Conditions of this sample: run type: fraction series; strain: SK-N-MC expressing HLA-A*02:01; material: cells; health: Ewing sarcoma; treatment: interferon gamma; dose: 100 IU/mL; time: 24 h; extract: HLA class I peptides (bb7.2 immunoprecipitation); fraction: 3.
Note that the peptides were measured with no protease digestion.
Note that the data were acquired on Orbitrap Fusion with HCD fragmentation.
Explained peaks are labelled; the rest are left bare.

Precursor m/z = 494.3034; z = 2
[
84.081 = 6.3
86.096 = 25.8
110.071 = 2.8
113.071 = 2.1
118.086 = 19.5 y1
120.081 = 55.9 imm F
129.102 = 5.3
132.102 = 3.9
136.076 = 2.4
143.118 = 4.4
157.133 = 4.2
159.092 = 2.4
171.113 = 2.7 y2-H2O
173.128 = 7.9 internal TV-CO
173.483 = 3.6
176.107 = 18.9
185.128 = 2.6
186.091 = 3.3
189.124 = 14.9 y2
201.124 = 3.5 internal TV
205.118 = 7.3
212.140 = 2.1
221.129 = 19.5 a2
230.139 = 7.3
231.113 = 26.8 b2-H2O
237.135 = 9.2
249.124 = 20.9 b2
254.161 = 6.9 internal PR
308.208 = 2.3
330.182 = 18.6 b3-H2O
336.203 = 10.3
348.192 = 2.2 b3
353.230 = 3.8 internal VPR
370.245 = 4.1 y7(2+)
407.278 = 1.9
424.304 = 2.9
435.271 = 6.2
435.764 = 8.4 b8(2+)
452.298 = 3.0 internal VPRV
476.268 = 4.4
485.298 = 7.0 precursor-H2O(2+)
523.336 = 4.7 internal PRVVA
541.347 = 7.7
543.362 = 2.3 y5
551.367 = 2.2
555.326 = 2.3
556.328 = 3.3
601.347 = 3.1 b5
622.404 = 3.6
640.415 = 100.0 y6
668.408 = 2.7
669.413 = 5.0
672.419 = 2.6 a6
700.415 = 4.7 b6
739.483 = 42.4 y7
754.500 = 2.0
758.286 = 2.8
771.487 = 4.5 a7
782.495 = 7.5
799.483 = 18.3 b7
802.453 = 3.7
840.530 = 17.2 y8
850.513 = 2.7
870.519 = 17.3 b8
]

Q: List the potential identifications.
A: FTVPRVVAV (confidence 0.99)

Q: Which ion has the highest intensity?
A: It is y6 at m/z 640.415: the last 6 residues (PRVVAV), charge 1+.

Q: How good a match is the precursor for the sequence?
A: Theoretical m/z 494.3029; mass error +1.0 ppm.

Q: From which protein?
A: Transformation/transcription domain-associated protein (TRRAP, Q9Y4A5), residues 3569 to 3577.

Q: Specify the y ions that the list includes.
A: y1, y2, y5, y6, y7 and y8.